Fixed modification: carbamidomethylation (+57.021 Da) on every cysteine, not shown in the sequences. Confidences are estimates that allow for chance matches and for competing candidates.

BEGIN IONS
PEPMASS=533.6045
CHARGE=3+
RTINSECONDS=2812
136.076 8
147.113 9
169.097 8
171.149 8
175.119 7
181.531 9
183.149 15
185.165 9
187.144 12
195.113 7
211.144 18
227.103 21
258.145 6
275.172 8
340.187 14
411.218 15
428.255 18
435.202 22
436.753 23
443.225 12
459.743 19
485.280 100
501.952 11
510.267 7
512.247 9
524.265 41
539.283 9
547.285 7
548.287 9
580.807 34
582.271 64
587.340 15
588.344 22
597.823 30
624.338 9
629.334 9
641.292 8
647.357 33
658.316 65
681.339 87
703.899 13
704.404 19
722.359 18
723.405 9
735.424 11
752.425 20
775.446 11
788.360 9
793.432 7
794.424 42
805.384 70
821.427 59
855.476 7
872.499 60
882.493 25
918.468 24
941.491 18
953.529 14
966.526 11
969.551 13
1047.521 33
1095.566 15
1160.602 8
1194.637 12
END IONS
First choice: KGDAASQFLVFCQK (very strong)
Calculated mass: 1597.7923 Da; Bonds covered: 8 of 13; Protein: Histone-lysine N-methyltransferase NSD2 (NSD2, O96028); Position in protein: 453-466; Neutral mass: 1597.792 Da
Ions assigned:
147.113  y(1)+
275.172  y(2)+
435.202  y(3)+
582.271  y(4)+
681.339  y(5)+
794.424  y(6)+
941.491  y(7)+
443.225  b(5)+
658.316  b(7)+
805.384  b(8)+
918.468  b(9)+
258.145  y(2)-NH3+
169.097  b(2)-NH3+
512.247  b(6)-H2O+
641.292  b(7)-NH3+
788.360  b(8)-NH3+

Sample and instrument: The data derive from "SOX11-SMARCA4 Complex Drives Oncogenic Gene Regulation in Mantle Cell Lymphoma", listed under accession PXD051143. Taxonomy: Homo sapiens. Experimental condition: strain: JVM2; material: nuclear protein extract; genotype: BioID2 only (control); treatment: doxycycline 0.1 ug/mL and biotin 50 uM; time: 24 h; extract: streptavidin pull-down of biotinylated proteins. Proteins were cut into peptides with trypsin. Instrument and fragmentation method: Orbitrap Fusion Lumos, HCD.